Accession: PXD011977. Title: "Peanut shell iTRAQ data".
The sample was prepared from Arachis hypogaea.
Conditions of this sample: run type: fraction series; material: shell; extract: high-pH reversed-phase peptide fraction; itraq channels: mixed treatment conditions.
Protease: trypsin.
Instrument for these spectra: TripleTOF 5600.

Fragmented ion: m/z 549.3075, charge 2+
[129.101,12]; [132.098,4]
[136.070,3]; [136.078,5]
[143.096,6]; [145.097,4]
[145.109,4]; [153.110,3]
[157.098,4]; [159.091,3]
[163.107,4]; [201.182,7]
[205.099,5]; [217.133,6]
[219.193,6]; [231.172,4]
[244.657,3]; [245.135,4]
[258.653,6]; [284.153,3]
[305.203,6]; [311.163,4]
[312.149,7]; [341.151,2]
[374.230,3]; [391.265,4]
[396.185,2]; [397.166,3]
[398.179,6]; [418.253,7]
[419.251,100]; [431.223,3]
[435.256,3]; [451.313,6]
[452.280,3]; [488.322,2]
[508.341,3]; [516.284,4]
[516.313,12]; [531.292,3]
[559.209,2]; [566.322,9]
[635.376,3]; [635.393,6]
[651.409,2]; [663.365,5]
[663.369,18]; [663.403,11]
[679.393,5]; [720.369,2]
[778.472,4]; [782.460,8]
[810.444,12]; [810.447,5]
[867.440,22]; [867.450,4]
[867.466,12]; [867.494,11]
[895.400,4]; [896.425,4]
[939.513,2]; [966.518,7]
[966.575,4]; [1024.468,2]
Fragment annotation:
ion	m/z
b1	419.251
b3	663.369
int(GV-CO)	129.101
b5	867.466
b4	810.444
b2	516.313
b6	966.518
int(FG)	205.099
y6	679.393
int(GV)	157.098
y2	231.172
a1	391.265
y1	132.098
a3	635.376
y4	435.256
a2	488.322
Assignment: [iTRAQ8plex]-NPFFGVL (confidence 99%)
Modified residues: an iTRAQ 8-plex tag on the N-terminus; Formula: C47[13C]7H80N11[15N]O12; Monoisotopic mass: 1096.6224 Da; Error: -20.0 ppm; Intensity explained: 47%; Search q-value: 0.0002; Observed mass: 1096.600 Da